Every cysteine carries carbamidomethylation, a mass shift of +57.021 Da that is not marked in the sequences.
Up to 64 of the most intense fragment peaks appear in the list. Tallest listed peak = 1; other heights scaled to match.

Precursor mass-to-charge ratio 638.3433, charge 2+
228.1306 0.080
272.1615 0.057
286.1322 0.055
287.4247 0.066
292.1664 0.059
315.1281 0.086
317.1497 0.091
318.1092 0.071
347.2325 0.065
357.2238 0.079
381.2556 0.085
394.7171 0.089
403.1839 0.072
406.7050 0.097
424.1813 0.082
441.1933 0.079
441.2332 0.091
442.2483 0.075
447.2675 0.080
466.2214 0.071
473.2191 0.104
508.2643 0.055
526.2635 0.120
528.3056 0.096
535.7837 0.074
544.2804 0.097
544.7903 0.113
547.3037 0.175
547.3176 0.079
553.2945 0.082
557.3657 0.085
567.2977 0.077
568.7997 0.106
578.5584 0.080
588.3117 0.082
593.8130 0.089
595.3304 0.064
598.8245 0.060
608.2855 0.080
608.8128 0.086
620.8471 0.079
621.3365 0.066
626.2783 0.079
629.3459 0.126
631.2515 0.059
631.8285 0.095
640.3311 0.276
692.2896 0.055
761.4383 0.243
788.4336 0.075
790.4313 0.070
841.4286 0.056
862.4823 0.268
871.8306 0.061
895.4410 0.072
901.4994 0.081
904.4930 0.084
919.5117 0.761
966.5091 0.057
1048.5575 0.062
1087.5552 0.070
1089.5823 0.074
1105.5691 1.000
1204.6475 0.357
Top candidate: AVGEGTTLEALSK, very strong, 99%
Modified residues: none
Molecular formula: C54H94N14O21
Monoisotopic mass: 1274.6718 Da
Bond coverage: 8 of 12
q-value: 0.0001
Protein: Outer membrane protein assembly factor BamB, contains PQQ-like beta-propeller repeat (SAMN05444388_103221, A0A1M5KWL2)
Protein positions: 67-79
Neutral mass: 1274.672 Da
Annotated peaks:
228.1306 → b3
272.1615 → internal ALS
347.2325 → y3
544.2804 → y11-H2O++
547.3037 → y5
553.2945 → y11++
593.8130 → y12-H2O++
629.3459 → p-H2O++
761.4383 → y7
862.4823 → y8
901.4994 → y9-H2O
919.5117 → y9
1048.5575 → y10
1087.5552 → y11-H2O
1105.5691 → y11
1204.6475 → y12

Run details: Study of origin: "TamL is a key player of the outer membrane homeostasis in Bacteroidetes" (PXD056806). Sample organism: Flavobacterium johnsoniae. Experimental condition: medium: CYE medium. For digestion, trypsin was used. Data were collected on timsTOF Pro.